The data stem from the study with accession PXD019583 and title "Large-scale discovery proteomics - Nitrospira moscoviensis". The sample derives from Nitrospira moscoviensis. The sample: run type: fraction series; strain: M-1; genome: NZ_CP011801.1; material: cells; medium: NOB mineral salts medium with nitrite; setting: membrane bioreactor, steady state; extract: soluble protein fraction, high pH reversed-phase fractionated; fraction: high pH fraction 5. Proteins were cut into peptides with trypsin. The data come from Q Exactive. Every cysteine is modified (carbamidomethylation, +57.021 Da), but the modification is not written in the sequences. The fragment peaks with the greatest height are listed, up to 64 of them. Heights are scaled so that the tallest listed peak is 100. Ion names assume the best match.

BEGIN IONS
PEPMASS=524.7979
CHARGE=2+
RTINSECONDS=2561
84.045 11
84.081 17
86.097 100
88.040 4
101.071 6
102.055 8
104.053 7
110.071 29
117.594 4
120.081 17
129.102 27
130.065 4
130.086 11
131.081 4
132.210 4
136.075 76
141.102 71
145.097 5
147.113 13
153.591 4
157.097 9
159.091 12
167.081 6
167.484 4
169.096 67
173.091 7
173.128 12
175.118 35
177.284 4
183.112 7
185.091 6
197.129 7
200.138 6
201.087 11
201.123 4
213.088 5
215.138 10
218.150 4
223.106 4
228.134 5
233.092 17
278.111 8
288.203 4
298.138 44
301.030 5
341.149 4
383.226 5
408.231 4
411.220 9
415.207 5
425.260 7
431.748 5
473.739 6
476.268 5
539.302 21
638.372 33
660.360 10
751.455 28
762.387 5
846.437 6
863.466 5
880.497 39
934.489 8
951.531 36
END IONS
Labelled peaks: 175.118 is y1 +R; 288.203 is y2 +L; 425.260 is y3 +H; 539.302 is y4 +N; 638.372 is y5 +V; 751.455 is y6 +I; 880.497 is y7 +E; 951.531 is y8 +A; 476.268 is y8++; 169.096 is b2 +PA; 298.138 is b3 +E; 411.220 is b4 +I; 408.231 is y3-NH3; 863.466 is y7-NH3; 431.748 is y7-H2O++; 141.102 is a2; 383.226 is a4; 173.091 is internal-AE-CO; 201.087 is internal-AE; 84.045 is imm. E-H2O; 86.097 is imm. L/I; 102.055 is imm. E; 110.071 is imm. H
Ranking:
* PAEIVNHLR (prob. 99%)
Calculated monoisotopic mass: 1047.5825 Da
Backbone bonds with an ion: 8 of 8
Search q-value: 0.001
Protein match: Proline--tRNA ligase (proS, A0A0K2GAC6)
Location: 552-560
Observed mass: 1047.581 Da
Residues the ladder does not order: none